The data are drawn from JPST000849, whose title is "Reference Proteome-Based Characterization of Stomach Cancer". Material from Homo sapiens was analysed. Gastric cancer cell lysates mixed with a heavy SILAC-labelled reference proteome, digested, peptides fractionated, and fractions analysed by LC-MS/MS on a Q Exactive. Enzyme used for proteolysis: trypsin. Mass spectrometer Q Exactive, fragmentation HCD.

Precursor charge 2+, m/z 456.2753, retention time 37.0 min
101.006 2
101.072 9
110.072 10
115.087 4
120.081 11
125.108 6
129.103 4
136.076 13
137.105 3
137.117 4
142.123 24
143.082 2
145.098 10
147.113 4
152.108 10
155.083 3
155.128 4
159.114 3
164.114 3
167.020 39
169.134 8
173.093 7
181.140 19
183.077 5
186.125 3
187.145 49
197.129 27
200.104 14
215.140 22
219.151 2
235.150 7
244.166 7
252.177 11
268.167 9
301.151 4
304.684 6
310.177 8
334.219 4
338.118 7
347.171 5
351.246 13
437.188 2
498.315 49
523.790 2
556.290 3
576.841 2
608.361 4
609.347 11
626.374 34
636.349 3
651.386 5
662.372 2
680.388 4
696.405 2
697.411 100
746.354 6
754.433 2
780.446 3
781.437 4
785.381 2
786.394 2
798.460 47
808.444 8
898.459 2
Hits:
* LTAQFVAR[+6.0201] (99%)
Elemental formula: C35[13C]6H68N12O11
Calculated monoisotopic mass: 910.5332 Da
Matched intensity: 67%
Bonds covered: 7 of 7
From protein: Splicing factor 3A subunit 1 (SF3A1, Q15459)
Protein positions: 169-176
Species: Homo sapiens
Annotated peaks: y6 at 697.411, y4 at 498.315, a2 at 187.145, y7 at 798.460, y5 at 626.374, b2-H2O at 197.129, b2 at 215.140, y1 at 181.140, int(AQ) at 200.104, y3 at 351.246, immonium F at 120.081, y2 at 252.177, y5-NH3 at 609.347, int(TA-CO) at 145.098, immonium Q at 101.072, b3-H2O at 268.167, y2-NH3 at 235.150, int(TA) at 173.093, int(AQF) at 347.171, y6-NH3 at 680.388, y7-NH3 at 781.437, y3-NH3 at 334.219, int(TAQ) at 301.151, int(TA-H2O) at 155.083, y7-H2O at 780.446, y1-NH3 at 164.114